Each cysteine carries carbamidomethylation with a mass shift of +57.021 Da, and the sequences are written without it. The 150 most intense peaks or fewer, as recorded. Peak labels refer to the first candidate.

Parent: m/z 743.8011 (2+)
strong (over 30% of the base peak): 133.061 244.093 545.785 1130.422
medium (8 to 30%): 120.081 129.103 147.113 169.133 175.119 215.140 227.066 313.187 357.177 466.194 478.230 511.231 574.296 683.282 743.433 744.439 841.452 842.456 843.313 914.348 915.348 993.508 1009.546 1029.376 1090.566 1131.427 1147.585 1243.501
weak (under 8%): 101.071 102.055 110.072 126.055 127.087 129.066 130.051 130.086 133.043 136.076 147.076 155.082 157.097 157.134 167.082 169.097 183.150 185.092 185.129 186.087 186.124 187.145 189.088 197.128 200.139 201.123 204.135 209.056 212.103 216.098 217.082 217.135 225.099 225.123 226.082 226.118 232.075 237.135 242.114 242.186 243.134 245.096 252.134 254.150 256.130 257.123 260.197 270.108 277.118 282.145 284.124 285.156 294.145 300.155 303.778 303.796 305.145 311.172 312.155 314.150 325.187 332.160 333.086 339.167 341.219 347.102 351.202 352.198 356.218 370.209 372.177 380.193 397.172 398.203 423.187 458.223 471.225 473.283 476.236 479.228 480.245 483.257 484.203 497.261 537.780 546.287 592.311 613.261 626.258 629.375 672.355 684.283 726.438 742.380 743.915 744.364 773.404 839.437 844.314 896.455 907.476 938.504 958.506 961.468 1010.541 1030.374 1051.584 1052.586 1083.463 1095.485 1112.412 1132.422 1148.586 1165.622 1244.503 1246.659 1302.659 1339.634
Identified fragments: 147.11: y1 +K, 204.14: y2 +G, 351.20: y3 +F, 511.23: y4 +C, 626.26: y5 +D, 683.28: y6 +G, 843.31: y7 +C, 914.35: y8 +A, 1029.38: y9 +D, 1130.42: y10 +T, 1243.50: y11 +I, 244.09: b2 +DQ, 357.18: b3 +I, 458.22: b4 +T, 129.10: y1-H2O, 130.09: y1-NH3, 186.12: y2-H2O, 1112.41: y10-H2O, 613.26: y11-H2O++, 226.08: b2-H2O, 227.07: b2-NH3, 339.17: b3-H2O, 216.10: a2, 333.09: internal-CGD, 347.10: internal-DAC, 101.07: imm. Q, 120.08: imm. F, 133.04: imm. C(cam), 245.10: b2 13C, 684.28: y6 13C, 844.31: y7 13C, 915.35: y8 13C, 1030.37: y9 13C, 1131.43: y10 13C, 1132.42: y10 13C2, 1244.50: y11 13C
Possible identities:
1. DQITDACGDCFGK [0.99]
Modified residues: only the fixed ones
Error: +0.8 ppm
Intensity explained: 41%
Bond coverage: 11 of 12
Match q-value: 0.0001
Order not shown by the fragments: D1-Q2

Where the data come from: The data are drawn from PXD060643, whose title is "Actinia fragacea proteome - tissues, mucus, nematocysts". Material from Actinia fragacea was analysed. Experimental condition: extract: SDT buffer protein extract, trypsin digest. Protease used: trypsin. MS/MS on Q Exactive HF, fragmentation by HCD.